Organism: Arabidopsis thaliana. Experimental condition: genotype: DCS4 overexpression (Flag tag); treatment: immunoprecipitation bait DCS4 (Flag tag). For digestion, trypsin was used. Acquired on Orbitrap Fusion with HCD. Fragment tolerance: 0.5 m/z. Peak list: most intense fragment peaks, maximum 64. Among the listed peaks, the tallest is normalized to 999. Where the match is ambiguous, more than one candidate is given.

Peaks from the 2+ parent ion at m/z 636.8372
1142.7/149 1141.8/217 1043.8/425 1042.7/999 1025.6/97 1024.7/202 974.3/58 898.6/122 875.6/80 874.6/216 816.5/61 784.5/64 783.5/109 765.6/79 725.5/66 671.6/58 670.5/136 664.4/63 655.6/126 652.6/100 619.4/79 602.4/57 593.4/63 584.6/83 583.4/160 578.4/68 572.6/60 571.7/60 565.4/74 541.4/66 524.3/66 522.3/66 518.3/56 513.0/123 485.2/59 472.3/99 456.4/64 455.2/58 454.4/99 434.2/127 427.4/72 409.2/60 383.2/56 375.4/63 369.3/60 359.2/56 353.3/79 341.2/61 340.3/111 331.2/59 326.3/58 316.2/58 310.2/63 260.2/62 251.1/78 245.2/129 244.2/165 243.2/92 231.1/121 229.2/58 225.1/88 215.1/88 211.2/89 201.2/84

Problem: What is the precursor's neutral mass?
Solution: 1271.660 Da, calculated as (m/z − 1.00728) × 2.

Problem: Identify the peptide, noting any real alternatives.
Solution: KDPLESIDSGVL
Confidence: 99%

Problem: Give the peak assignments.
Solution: b10 at 1042.7; b10 isotope at 1043.8; b11 at 1141.8; b10-H2O at 1024.7; b2 at 244.2; b5 at 583.4; b11 isotope at 1142.7; b6 at 670.5; b8 at 898.6; y2 at 231.1; b7 at 783.5; b6-H2O at 652.6; b4 at 454.4; y5-H2O at 472.3; b5 isotope at 584.6; b7-H2O at 765.6; b5-H2O at 565.4; b7 isotope at 784.5; y4 at 375.4; b6 isotope at 671.6

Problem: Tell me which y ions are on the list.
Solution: y2 and y4.

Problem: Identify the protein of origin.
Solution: Magnesium-chelatase subunit ChlI-1, chloroplastic (CHLI1, P16127), residues 403 to 414; number of other genes with the same peptide: 1.

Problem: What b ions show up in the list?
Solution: b2, b4, b5, b6, b7, b8, b10 and b11.

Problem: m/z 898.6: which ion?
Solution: m/z 898.6 is due to b8, that is, the first 8 residues (KDPLESID), charge 1+.